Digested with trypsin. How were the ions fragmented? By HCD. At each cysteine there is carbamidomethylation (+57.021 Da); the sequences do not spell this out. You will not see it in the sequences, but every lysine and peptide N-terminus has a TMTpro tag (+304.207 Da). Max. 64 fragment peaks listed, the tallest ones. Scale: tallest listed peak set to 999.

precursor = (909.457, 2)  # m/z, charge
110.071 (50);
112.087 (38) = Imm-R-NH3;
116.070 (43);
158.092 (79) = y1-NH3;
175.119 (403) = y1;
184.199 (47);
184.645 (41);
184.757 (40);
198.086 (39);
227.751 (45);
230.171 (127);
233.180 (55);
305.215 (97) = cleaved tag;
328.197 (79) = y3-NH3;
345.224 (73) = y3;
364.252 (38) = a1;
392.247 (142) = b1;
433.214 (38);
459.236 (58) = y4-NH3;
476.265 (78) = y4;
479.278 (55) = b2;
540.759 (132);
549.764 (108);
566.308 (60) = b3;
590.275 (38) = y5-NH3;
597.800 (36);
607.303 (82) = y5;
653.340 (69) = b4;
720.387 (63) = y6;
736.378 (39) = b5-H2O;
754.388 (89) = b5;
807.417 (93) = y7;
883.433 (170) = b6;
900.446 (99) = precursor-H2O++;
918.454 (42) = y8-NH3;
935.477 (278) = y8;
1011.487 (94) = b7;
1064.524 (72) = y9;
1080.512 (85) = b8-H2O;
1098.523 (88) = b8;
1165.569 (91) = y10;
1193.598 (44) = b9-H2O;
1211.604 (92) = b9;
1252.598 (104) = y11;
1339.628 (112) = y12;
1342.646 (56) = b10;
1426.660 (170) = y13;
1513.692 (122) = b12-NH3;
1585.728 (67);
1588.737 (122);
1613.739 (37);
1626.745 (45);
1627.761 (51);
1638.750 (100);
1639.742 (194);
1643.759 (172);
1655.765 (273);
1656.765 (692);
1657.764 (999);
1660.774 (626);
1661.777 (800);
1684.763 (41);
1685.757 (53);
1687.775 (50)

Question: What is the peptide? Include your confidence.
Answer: SSSSTEQSLMMGLR
Chance of being right: 0.99

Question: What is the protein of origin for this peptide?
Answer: Zinc finger protein 687 (ZNF687, Q8N1G0), residues 1116 to 1129.